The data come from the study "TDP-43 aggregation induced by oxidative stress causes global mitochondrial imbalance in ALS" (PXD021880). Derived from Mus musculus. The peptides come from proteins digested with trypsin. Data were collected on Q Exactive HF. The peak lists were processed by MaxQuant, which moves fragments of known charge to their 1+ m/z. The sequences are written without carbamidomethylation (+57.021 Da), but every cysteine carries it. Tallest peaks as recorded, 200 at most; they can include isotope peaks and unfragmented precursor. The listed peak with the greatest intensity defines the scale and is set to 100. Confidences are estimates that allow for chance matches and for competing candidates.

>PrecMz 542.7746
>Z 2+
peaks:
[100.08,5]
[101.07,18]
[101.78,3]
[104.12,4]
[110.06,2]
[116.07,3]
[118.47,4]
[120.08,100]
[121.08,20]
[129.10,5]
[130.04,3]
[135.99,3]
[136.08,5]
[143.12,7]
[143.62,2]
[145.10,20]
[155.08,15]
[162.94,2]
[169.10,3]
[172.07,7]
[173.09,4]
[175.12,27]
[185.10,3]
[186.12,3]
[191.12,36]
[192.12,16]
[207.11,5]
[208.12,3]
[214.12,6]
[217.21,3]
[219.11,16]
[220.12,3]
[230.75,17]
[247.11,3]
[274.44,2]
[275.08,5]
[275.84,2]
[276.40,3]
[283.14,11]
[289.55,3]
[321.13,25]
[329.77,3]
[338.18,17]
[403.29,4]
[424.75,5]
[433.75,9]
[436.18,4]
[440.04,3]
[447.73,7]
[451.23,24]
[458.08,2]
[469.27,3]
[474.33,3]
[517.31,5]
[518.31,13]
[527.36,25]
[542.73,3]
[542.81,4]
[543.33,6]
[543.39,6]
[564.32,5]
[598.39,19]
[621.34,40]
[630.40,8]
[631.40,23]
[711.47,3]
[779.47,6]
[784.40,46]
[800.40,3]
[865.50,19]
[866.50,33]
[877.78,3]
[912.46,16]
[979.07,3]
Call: ATQYGIFER (near certain, 99%)
PTMs: none
Molecular formula: C49H73N13O15
Theoretical neutral mass: 1083.5349 Da
Precursor error: -0.2 ppm
Share of listed intensity explained: 44%
Cleavages seen: 6 of 8
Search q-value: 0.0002
Protein: Palmitoyltransferase ZDHHC13 (Zdhhc13, Q9CWU2)
Observed mass: 1083.535 Da
Stretches of unproven order: A1-T2, F7-E8
Explained peaks:
y1 +R	175.12
y3 +FE	451.23
y4 +I	564.32
y5 +G	621.34
y6 +Y	784.40
y7 +Q	912.46
b2 +AT	173.09
y7-H2O++	447.73
b2-H2O	155.08
b3-H2O	283.14
a2	145.10
Q immonium	101.07
F immonium	120.08
Y immonium	136.08
F immonium iso1	121.08